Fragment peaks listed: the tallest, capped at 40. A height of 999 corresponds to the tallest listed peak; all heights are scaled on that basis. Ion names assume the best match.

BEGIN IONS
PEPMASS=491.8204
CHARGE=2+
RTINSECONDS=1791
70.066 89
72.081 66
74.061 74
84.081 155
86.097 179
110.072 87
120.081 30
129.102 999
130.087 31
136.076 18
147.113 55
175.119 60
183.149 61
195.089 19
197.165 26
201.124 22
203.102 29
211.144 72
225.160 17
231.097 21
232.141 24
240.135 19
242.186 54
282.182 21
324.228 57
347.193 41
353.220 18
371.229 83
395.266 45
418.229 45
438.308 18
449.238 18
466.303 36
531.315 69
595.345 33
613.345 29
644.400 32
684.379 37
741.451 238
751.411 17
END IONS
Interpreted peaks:
- y1 +K, 147.113
- y3 +AE, 347.193
- y4 +A, 418.229
- y5 +L, 531.315
- y6 +L, 644.400
- y7 +P, 741.451
- y7(2+), 371.229
- b2 +LK, 242.186
- y1-H2O, 129.102
- y1-NH3, 130.087
- b2-NH3, 225.160
- internal PLL, 324.228
- internal PLLA, 395.266
- internal PLLAA, 466.303
- internal PLLAAE, 595.345
- immonium P, 70.066
- immonium K-NH3, 84.081
- immonium L/I, 86.097
Proposed sequence: LKPLLAAEK [high, 99%]
PTMs: none
Molecular formula: C46H83N11O12
Precursor error: +4.0 ppm
Explained intensity: 74%
Precursor neutral mass: 981.626 Da

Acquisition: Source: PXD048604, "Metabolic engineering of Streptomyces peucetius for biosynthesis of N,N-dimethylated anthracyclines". In terms of species, the sample is from Streptomyces peucetius subsp. caesius. The enzyme used for digestion was trypsin. The fragmentation method was HCD, and the measurements were made on Q Exactive HF.